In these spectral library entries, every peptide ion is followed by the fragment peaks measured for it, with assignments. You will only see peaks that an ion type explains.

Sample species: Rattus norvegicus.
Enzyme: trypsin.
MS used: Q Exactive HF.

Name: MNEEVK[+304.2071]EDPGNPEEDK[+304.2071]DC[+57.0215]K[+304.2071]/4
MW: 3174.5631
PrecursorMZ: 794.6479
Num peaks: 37
155.08 35 internal PG
229.06 34 b2-NH3
244.09 65 internal NE
246.09 127 b2
259.09 34 internal EE
269.12 82 internal PGN
305.21 91 cleaved tag
358.11 40 b3-NH3
373.14 50 internal NEE
375.13 86 b3
451.32 52 y1
487.15 40 b4-NH3
504.18 69 b4
532.38 31 internal VK[+304.2071]
562.35 56 internal K[+304.2071]E
611.35 113 y2
661.42 56 internal EVK[+304.2071]
677.38 260 internal K[+304.2071]ED
726.38 68 y3
776.45 139 internal VK[+304.2071]ED
790.46 52 internal EEVK[+304.2071]
1018.50 42 internal PEEDK[+304.2071]D
1158.68 148 y4
1164.59 47 b7
1273.71 107 y5
1279.62 199 b8
1402.75 137 y6
1531.79 76 y7
1610.84 60 y8-H2O
1628.84 999 y8
1742.89 101 y9
1799.91 118 y10
1878.94 73 y11-H2O
1896.96 845 y11
2011.99 62 y12
2573.33 133 y14
2672.39 51 y15
Chance of being right: 99%

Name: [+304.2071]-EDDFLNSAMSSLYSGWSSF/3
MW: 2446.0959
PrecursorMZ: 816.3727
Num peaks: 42
120.08 345 Imm-F
136.08 93 Imm-Y
147.08 49 internal SS-CO
157.06 21 internal SS-H2O
159.09 251 Imm-W
166.09 230 y1
175.07 79 internal SS
184.07 85 internal NS-H2O
202.08 46 internal NS
216.11 23 internal GW-CO
228.13 37 internal LN
235.11 30 y2-H2O
244.11 41 internal GW
253.12 169 y2
255.11 25 internal NSA-H2O
273.12 32 internal NSA
290.11 24 internal SAM
322.14 17 y3-H2O
331.14 56 internal SGW
340.15 37 y3
418.17 23 internal SGWS
434.26 32 b1
494.20 19 internal YSGW
549.28 52 b2
664.31 451 b3
783.38 64 a4
793.37 27 b4-H2O
811.38 999 b4
896.47 51 a5
906.45 34 b5-H2O
924.46 672 b5
1010.51 19 a6
1038.51 203 b6
1107.53 498 b7-H2O
1125.54 266 b7
1178.56 357 b8-H2O
1196.57 174 b8
1327.62 45 b9
1396.63 28 b10-H2O
1414.65 28 b10
1483.67 37 b11-H2O
1596.75 20 b12-H2O
Chance of being right: 99%

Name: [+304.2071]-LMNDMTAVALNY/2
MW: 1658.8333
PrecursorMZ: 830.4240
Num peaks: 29
136.08 66 Imm-Y
143.12 43 internal AV-CO
157.13 62 internal AL-CO
171.11 56 internal AV
173.09 20 internal TA
182.08 31 y1
185.13 45 internal AL
228.13 66 internal LN
230.08 29 internal ND
242.15 22 internal AVA
279.10 84 y2-NH3
296.12 121 y2
299.17 24 internal ALN
305.21 39 cleaved tag
390.30 27 a1
418.30 177 b1
549.34 135 b2
663.38 174 b3
778.41 867 b4
909.45 293 b5
982.50 28 a6
992.49 999 b6-H2O
1010.50 496 b6
1053.54 41 a7
1063.52 518 b7-H2O
1081.54 535 b7
1152.61 25 a8
1180.60 160 b8
1251.64 103 b9
Chance of being right: 99%

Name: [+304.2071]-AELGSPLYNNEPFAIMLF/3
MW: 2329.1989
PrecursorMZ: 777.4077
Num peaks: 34
120.08 373 Imm-F
136.08 291 Imm-Y
166.09 144 y1
183.15 94 internal PL-CO
211.14 57 internal PL
229.09 48 internal NN
244.09 39 internal NE
245.13 211 internal PF
279.17 190 y2
305.21 98 cleaved tag
316.17 365 internal PFA
348.26 512 a1
358.14 67 internal NNE
376.25 87 b1
429.25 107 internal PFAI
505.29 213 b2
521.20 43 internal YNNE
560.29 47 internal PFAIM
618.38 220 b3
675.40 346 b4
731.34 143 internal PLYNNE
734.44 147 a5
744.42 528 b5-H2O
762.43 999 b5
841.48 137 b6-H2O
944.58 77 a7
972.57 515 b7
1107.64 45 a8
1135.63 230 b8
1249.68 113 b9
1346.69 85 b10-NH3
1363.72 173 b10
1475.74 285 b11-NH3
1492.76 672 b11
Chance of being right: 99%